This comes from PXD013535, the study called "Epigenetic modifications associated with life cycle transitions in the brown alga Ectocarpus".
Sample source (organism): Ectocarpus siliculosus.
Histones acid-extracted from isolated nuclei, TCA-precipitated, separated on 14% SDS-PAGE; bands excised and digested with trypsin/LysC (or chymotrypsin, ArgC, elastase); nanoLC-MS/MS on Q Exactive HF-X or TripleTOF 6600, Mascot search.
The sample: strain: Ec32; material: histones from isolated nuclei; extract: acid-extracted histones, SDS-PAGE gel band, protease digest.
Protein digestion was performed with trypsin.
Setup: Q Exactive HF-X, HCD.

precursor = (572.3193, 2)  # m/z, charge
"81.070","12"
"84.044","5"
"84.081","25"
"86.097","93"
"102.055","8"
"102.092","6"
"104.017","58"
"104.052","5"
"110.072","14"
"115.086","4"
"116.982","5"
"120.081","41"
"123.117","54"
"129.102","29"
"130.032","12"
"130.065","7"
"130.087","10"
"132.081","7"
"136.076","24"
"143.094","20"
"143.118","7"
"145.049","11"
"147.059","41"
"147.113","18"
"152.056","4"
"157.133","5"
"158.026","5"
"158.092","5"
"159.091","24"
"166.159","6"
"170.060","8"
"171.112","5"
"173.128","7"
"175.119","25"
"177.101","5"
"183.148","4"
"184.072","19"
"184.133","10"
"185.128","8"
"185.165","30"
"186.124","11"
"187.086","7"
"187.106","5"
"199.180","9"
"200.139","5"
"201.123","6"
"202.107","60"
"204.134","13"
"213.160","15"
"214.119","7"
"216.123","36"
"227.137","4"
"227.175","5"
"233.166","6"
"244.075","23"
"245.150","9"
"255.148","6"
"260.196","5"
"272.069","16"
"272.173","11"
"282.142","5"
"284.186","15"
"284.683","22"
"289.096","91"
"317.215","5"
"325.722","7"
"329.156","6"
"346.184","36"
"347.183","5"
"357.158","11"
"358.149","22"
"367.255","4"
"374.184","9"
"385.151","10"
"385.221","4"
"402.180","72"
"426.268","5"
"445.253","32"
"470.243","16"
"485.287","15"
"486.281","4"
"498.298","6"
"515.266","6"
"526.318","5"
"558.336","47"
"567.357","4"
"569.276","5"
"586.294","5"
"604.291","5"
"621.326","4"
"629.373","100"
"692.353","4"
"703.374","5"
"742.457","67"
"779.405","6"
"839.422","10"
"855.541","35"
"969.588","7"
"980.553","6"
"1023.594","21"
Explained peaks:
immonium L/I: 86.097
a1: 147.059
LA-28 internal: 157.133
y1-17: 158.092
y1: 175.119
LA internal: 185.128
LV-28 internal: 185.165
LL-28 internal: 199.180
LV internal: 213.160
VGG internal: 214.119
LL internal: 227.175
b2-17: 272.069
b2: 289.096
y4-17: 329.156
y4: 346.184
a3: 374.184
b3-17: 385.151
b3: 402.180
y5: 445.253
b4: 515.266
y6: 558.336
b5-17: 569.276
b5: 586.294
y7: 629.373
y8: 742.457
y9: 855.541
y10: 969.588
Rank 1: C[Propionamide]NLLALVGGGR
Posterior probability: 90%
Competing matches: nothing close
Modifications: propionamide on C1; Molecular formula: C48H86N16O14S; Precursor error: +0.9 ppm; Bond coverage: 8 of 10; Protein match: WD repeat domain phosphoinositide-interacting protein 3 (Esi_0515_0001, D7G3N5); Residues: 64-74; Species: Ectocarpus siliculosus